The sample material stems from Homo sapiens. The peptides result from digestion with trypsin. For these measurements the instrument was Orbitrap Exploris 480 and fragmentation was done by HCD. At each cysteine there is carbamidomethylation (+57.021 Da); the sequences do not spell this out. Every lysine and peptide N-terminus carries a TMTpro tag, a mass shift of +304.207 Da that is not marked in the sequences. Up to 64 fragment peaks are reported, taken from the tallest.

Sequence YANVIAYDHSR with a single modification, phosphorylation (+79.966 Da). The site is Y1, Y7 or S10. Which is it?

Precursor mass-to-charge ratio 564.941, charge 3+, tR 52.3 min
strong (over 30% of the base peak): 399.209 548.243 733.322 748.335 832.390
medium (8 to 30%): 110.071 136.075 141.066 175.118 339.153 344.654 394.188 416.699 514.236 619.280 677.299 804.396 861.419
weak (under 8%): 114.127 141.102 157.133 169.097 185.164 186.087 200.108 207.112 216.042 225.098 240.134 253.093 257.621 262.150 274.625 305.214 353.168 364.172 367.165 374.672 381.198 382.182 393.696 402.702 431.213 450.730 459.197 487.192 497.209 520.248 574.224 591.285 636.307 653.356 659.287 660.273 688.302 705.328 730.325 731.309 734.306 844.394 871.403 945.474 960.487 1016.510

The ion evidence from b3 at 733.322, y6 at 748.335 and b4 at 832.390 matches a modified Y1 and not a modification on Y7. Compatible with b3 at 733.322, y6 at 748.335 and b4 at 832.390: Y1. Not compatible: S10. The modification is placed on Y1, which gives Y(ph)ANVIAYDHSR.

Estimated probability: 99%
Peaks accounted for:
- immonium H, 110.07
- immonium Y, 136.08
- y1, 175.12
- int. AN, 186.09
- y3^2+, 200.11
- immonium Y(ph), 216.04
- int. HS, 225.10
- int. DH, 253.09
- y4^2+, 257.62
- y2, 262.15
- intact tag, 305.21
- y5^2+, 339.15
- y6^2+, 374.67
- y3-H2O, 381.20
- y3-NH3, 382.18
- y3, 399.21
- y7^2+, 431.21
- int. AYDH, 487.19
- y4-NH3, 497.21
- y4, 514.24
- a1, 520.25
- b1, 548.24
- a2, 591.29
- b2, 619.28
- y5-H2O, 659.29
- y5-NH3, 660.27
- y5, 677.30
- a3, 705.33
- y6-H2O, 730.33
- y6-NH3, 731.31
- b3, 733.32
- y6, 748.34
- a4, 804.40
- b4, 832.39
- y7-NH3, 844.39
- y7, 861.42
- b5, 945.47
- y8, 960.49
- b6, 1016.51